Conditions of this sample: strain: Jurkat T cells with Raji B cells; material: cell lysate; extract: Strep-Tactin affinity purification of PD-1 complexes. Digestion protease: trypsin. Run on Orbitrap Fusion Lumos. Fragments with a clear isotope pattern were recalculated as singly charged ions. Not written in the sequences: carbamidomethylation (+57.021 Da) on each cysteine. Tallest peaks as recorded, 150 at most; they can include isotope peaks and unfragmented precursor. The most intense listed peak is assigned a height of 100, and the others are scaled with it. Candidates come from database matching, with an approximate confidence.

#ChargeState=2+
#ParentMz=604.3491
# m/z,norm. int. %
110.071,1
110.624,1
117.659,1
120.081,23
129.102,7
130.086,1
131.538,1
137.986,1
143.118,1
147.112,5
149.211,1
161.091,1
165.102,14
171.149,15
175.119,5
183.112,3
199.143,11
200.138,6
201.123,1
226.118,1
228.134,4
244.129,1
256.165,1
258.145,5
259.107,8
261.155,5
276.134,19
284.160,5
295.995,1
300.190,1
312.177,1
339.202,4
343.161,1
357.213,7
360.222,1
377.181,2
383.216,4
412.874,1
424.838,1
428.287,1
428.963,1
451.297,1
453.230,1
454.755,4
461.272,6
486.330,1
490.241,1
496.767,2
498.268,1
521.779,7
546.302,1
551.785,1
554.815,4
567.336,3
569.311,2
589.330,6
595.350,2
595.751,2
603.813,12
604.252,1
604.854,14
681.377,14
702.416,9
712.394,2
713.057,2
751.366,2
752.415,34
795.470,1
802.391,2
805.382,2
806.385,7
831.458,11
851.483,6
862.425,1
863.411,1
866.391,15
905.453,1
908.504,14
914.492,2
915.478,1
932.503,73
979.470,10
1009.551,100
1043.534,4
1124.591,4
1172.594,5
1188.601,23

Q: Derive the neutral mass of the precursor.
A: 1206.684 Da [(m/z − 1.00728) × 2].

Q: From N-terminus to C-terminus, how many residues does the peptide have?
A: 12 residues in total.

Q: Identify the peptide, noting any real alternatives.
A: VVTGVANALAHR [99%]

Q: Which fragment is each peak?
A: immonium H (110.071); a2 (171.149); y1 (175.119); int(VT-H2O) (183.112); b2 (199.143); int(VT) (201.123); int(GVA) (228.134); int(ALA) (256.165); int(VTG) (258.145); b3 (300.190); y2 (312.177); b4-H2O (339.202); b4 (357.213); y3 (383.216); y9^2 (454.755); y10-NH3^2 (496.767); y11-NH3^2 (546.302); y11^2 (554.815); y5 (567.336); y6 (681.377); b8 (712.394); y7 (752.415); y8 (851.483); y9 (908.504); y10 (1009.551)